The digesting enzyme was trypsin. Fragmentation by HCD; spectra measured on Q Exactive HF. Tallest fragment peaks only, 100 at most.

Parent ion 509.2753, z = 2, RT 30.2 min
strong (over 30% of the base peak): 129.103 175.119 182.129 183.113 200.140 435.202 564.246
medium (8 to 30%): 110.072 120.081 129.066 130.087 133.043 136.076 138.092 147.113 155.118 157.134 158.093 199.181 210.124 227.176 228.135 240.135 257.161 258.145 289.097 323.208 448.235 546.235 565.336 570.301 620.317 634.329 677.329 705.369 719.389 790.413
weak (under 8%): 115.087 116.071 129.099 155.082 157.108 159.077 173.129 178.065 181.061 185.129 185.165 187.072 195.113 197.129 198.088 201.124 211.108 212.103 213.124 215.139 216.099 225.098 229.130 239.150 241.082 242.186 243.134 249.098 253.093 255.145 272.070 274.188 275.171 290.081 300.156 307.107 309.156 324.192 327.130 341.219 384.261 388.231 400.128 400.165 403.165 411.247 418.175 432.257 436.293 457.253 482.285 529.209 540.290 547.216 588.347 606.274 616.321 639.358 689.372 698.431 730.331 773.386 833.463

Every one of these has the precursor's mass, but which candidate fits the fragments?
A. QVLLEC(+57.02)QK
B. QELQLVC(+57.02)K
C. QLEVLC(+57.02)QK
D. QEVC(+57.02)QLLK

The answer is A.

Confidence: almost certain
Labelled peaks:
| m/z | ion |
|---|---|
| 147.113 | y1 |
| 275.171 | y2 |
| 435.202 | y3 |
| 564.246 | y4 |
| 677.329 | y5 |
| 790.413 | y6 |
| 228.135 | b2 |
| 341.219 | b3 |
| 129.103 | y1-H2O |
| 130.087 | y1-NH3 |
| 257.161 | y2-H2O |
| 258.145 | y2-NH3 |
| 418.175 | y3-NH3 |
| 546.235 | y4-H2O |
| 547.216 | y4-NH3 |
| 773.386 | y6-NH3 |
| 210.124 | b2-H2O |
| 211.108 | b2-NH3 |
| 323.208 | b3-H2O |
| 324.192 | b3-NH3 |
| 436.293 | b4-H2O |
| 565.336 | b5-H2O |
| 200.140 | a2 |
| 403.165 | int. LEC(+57.02) |
| 133.043 | immonium C(cam) |